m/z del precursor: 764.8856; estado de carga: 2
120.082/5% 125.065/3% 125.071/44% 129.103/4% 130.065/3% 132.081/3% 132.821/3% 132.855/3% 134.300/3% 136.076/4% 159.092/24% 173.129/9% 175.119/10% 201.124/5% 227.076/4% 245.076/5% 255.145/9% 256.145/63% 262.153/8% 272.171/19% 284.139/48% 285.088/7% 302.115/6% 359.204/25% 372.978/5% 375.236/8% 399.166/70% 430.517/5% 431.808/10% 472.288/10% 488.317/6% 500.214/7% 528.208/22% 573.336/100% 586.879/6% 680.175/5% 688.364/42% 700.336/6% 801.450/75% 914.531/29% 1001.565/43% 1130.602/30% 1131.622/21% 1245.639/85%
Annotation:
175.119 y1
272.171 y2
359.204 y3
472.288 y4
573.336 y5
688.364 y6
801.450 y7
914.531 y8
1001.565 y9
1130.602 y10
1245.639 y11
284.139 b2
399.166 b3
528.208 b4
255.145 y2-17
256.145 a2
500.214 a4
173.129 internal-SI-28
201.124 internal-SI
245.076 internal-DE
302.115 internal-WD
159.092 imm W
Peptide matches:
- PWDESILDTLSPR	secure
Share of listed intensity explained: 82%; Bond coverage: 11 of 12; Protein match: 1-acylglycerol-3-phosphate O-acyltransferase PNPLA3 (PNPLA3, Q9NST1); Taxon: Homo sapiens; Order taken from the database: P1-W2

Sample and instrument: Species of origin: Homo sapiens. The experiment used HCD for fragmentation.